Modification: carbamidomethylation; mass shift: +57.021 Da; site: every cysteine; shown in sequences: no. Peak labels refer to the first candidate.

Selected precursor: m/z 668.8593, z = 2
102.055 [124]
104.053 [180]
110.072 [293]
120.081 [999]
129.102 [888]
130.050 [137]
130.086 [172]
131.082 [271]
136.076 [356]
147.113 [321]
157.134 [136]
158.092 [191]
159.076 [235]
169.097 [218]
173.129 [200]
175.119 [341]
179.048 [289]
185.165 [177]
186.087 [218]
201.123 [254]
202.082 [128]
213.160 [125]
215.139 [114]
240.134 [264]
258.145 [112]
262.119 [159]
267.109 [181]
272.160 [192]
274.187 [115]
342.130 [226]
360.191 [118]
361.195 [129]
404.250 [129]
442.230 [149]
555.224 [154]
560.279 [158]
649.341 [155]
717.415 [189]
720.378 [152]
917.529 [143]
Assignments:
147.113,y1 +K
404.250,y3 +KE
717.415,y6 +AIE
917.529,y8 +SI
159.076,b2 +SA
129.102,y1-H2O
130.086,y1-NH3
258.145,y2-H2O
131.082,a2
272.160,int SIA
102.055,imm. E
120.081,imm. F
Sequence: SAFNSIAIEKEK
Match confidence: fairly high
Modified residues: none | Precursor error: +0.5 ppm | Cleavages seen: 5 of 11 | From protein: Oxysterol-binding protein-related protein 6 (Osbpl6, Q8BXR9) | Residues: 416-427 | Taxon: Mus musculus | Observed mass: 1335.704 Da | Stretches of unproven order: S1-A2, F3-N4, S5-I6, A7-E9, K10-E11

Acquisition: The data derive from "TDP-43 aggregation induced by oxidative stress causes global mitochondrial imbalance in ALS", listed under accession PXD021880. Sample organism: Mus musculus. Protein digestion was performed with trypsin. Measured on Q Exactive HF. Multiply charged fragments may be listed at their singly charged m/z, since the data were charge-deconvoluted.